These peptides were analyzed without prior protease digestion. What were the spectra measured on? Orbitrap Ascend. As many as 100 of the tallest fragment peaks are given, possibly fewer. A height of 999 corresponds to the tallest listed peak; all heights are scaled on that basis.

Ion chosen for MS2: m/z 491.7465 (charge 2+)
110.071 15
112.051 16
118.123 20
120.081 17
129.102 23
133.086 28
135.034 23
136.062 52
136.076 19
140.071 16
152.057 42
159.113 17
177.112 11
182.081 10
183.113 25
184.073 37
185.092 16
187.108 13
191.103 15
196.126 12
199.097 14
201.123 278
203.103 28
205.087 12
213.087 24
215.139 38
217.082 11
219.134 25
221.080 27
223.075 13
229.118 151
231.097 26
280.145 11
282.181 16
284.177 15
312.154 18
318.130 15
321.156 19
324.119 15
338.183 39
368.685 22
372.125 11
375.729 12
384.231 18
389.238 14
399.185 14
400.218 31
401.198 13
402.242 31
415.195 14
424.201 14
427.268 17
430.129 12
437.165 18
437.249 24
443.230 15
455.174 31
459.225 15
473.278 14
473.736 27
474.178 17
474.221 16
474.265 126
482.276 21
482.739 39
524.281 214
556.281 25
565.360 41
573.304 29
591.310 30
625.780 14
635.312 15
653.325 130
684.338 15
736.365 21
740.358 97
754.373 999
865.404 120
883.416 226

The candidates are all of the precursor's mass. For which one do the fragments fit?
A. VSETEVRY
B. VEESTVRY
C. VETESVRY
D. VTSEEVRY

Which one? C, VETESVRY. Matched b and y ion counts: 5 for A, 6 for B, 8 for C and 5 for D.

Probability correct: 99%
Annotation:
y6+	754.373
a2+	201.123
y7+	883.416
y4+	524.281
b2+	229.118
y5+	653.325
y7-H2O+	865.404
precursor-H2O++	482.739
y2+	338.183
int(ET-CO)	203.103
int(ET)	231.097
y3+	437.249
int(ET-H2O)	213.087
y6-H2O++	368.685
y6-H2O+	736.365
Imm-Y	136.076
y2-NH3+	321.156
b3-H2O+	312.154
int(SV-CO)	159.113
int(TES)	318.130
y5-H2O+	635.312
int(SV)	187.108
int(ES)	217.082
y1+	182.081